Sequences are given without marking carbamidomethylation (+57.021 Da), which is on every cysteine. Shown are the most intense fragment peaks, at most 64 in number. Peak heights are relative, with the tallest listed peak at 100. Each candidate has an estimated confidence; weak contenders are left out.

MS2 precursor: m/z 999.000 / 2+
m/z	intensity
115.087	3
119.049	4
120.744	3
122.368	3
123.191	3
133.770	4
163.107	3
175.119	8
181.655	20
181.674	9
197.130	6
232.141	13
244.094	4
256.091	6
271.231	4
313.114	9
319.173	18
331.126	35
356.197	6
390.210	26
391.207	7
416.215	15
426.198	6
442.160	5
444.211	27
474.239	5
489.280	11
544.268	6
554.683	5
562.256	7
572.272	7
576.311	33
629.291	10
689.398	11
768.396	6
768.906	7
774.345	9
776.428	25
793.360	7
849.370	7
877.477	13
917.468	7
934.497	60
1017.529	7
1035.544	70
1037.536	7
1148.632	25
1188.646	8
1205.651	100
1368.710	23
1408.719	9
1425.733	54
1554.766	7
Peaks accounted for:
175.119  y1
232.141  y2
256.091  b3-H2O
313.114  b4-H2O
319.173  y3
331.126  b4
390.210  y4
416.215  a5
426.198  b5-H2O
444.211  b5
489.280  y5
572.272  b6
576.311  y6
629.291  b7
689.398  y7
768.396  y16-H2O++
774.345  b8-H2O
776.428  y8
849.370  b9
877.477  y9
917.468  y10-NH3
934.497  y10
1017.529  y11-H2O
1035.544  y11
1148.632  y12
1205.651  y13
1368.710  y14
1408.719  y15-NH3
1425.733  y15
Top hit: DTGGLQGYGLTGTSISVASGR - very high
Molecular formula: C83H137N25O32; Intensity explained: 82%; Cleavages seen: 17 of 20; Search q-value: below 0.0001; From protein: Putative inactive phenolphthiocerol synthesis polyketide synthase type I Pks15 (pks15, P96284); Taxon: Mycobacterium tuberculosis; Residues whose order the peaks leave open: D1-G4

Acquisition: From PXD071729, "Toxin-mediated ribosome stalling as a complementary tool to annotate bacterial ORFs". Biological source: Mycobacterium tuberculosis H37Rv. The proteins underwent trypsin digestion. The mass spectrometer was Orbitrap Eclipse.